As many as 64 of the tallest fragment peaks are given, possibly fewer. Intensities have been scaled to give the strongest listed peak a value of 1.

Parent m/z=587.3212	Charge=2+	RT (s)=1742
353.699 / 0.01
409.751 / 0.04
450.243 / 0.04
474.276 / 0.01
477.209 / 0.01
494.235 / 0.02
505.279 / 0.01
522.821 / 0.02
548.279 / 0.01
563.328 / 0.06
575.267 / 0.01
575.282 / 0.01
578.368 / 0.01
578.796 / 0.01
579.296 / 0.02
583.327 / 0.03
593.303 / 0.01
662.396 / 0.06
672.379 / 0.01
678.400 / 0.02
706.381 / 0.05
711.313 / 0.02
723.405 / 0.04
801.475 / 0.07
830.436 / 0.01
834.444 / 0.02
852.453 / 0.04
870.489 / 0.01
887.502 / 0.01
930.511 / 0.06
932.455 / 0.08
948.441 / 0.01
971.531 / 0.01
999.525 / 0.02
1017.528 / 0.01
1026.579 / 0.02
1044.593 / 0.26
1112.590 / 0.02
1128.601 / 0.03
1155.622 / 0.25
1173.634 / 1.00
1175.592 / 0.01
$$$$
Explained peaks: 450.24 -> y3 +QFR, 563.33 -> y4 +I, 662.40 -> y5 +V, 409.75 -> y6++ +R, 474.28 -> y7++ +E, 1044.59 -> y8 +P, 852.45 -> b7, 999.53 -> b8 +F, 801.48 -> y6-NH3, 930.51 -> y7-NH3, 1026.58 -> y8-H2O, 494.24 -> b4-H2O, 593.30 -> b5-H2O, 706.38 -> b6-H2O, 353.70 -> b6-H2O++, 834.44 -> b7-H2O, 971.53 -> a8, 1173.63 -> parent
Putative peptide: EPERVIQFR (confidence 0.99)
PTMs: none
Explained intensity: 72%
Species: Escherichia coli
Measured neutral mass: 1172.628 Da
Specificity: one end was not made by the enzyme
Residues whose order the peaks leave open: none

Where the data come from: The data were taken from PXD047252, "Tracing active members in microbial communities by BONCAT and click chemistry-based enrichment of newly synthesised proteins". The study's record names Saccharomyces cerevisiae and Escherichia coli str. K-12 substr. W3110. Proteolysis was carried out with trypsin. The data come from Bruker Daltonics timsTOF series.